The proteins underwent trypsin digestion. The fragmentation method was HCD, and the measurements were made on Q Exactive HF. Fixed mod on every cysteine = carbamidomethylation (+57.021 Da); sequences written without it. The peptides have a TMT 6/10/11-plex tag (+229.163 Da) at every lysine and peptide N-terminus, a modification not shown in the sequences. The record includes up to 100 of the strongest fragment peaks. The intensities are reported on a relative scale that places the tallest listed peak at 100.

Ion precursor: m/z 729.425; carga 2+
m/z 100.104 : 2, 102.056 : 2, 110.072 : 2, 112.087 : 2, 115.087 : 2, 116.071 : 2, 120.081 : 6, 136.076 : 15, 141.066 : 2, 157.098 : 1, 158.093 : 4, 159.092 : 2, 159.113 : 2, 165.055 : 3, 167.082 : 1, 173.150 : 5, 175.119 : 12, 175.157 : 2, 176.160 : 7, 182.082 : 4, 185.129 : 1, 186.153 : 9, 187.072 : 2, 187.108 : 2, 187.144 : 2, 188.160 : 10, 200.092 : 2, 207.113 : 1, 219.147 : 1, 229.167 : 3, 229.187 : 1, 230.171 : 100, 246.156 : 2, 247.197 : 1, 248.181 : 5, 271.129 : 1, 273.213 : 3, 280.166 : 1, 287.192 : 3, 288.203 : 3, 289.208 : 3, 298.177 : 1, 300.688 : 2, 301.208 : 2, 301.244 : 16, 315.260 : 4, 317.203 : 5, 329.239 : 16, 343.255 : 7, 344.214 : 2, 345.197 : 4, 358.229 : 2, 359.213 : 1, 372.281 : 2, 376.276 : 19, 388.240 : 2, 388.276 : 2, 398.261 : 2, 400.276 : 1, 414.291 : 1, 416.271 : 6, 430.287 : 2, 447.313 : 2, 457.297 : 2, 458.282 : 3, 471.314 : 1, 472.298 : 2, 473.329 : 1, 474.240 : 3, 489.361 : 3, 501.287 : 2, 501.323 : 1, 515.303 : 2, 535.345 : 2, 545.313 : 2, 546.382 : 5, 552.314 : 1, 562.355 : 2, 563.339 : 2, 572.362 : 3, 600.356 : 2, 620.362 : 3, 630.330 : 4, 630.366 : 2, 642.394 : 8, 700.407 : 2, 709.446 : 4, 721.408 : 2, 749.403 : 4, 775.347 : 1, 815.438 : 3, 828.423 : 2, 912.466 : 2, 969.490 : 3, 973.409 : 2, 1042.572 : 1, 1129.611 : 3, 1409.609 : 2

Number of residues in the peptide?
A total of 9 residues.

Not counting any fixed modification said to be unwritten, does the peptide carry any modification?
The answer is no.

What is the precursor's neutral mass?
1456.835 Da = 2 × (m/z − 1.00728).

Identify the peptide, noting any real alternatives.
- VSFGEYGLK (99%)

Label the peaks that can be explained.
230.17,cleaved tag
376.28,y1
329.24,b1
301.24,a1
136.08,immonium Y
416.27,b2
120.08,immonium F
546.38,y3
709.45,y4
749.40,b5
489.36,y2
620.36,b4
1129.61,y8
969.49,b7
721.41,a5
388.28,a2
563.34,b3
912.47,b6
535.35,a3
102.06,immonium E
398.26,b2-H2O
1042.57,y7

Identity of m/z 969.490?
You are looking at b7 at m/z 969.490, which corresponds to the first 7 residues (VSFGEYG), charge 1+.

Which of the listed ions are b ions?
b1, b2, b3, b4, b5, b6 and b7.

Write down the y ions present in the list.
y1, y2, y3, y4, y7 and y8.